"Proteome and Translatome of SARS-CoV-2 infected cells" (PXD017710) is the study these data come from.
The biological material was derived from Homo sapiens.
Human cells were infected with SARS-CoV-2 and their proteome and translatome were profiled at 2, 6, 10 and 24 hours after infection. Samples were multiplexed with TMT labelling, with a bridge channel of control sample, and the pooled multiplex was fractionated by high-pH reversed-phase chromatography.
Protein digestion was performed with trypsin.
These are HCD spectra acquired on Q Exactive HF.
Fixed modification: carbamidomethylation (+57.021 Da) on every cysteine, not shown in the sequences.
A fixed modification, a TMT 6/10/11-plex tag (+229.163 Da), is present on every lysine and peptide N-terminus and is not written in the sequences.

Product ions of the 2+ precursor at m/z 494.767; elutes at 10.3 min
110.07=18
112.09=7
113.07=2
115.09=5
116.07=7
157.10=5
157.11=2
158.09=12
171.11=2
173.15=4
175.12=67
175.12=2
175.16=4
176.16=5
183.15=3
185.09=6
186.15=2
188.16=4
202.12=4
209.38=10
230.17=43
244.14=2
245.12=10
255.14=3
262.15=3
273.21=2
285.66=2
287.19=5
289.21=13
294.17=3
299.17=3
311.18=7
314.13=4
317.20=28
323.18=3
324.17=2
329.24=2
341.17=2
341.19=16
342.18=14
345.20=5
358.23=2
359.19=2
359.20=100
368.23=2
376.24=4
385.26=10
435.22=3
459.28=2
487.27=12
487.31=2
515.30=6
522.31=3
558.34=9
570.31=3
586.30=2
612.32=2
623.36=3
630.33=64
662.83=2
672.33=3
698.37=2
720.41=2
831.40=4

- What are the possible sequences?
  SPTDPSR
Chance of being right: 90%

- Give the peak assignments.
  112.09 → Imm-R-NH3
157.10 → int(PS-CO)
157.11 → y1-H2O
158.09 → y1-NH3
175.12 → y1
185.09 → int(PS)
230.17 → whole tag
244.14 → y2-H2O
245.12 → y2-NH3
262.15 → y2
289.21 → a1
314.13 → int(PTD)
317.20 → b1
341.19 → y3-H2O
342.18 → y3-NH3
359.20 → y3
487.31 → a3
515.30 → b3
612.32 → b4-H2O
630.33 → b4
672.33 → y6

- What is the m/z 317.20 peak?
  The ion b1 accounts for m/z 317.20: the first residue (S), charge 1+.

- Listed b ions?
  b1, b3 and b4.

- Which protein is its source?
  Gamma-enolase (ENO2, P09104), residues 263 to 269.